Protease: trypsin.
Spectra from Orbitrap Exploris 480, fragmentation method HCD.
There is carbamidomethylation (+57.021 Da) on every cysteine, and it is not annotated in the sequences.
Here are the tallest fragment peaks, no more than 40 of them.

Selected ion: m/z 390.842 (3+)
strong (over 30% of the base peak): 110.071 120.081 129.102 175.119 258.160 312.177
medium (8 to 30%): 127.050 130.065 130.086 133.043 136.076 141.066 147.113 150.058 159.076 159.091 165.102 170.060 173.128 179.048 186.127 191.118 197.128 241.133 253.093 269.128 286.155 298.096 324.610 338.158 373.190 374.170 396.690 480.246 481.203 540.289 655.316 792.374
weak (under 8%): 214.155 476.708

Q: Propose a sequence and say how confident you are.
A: AFCHDIDHR 0.99

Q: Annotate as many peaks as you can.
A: 175.119 y1; 312.177 y2; 540.289 y4; 655.316 y5; 792.374 y6; 396.690 y6^2; 476.708 y7^2; 191.118 a2; 481.203 internal-HDID; 110.071 Imm-H; 120.081 Imm-F; 133.043 Imm-C(cam)

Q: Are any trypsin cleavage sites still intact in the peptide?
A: No.

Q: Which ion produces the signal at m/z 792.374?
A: The peak at m/z 792.374 comes from y6, that is, the last 6 residues (HDIDHR), charge 1+.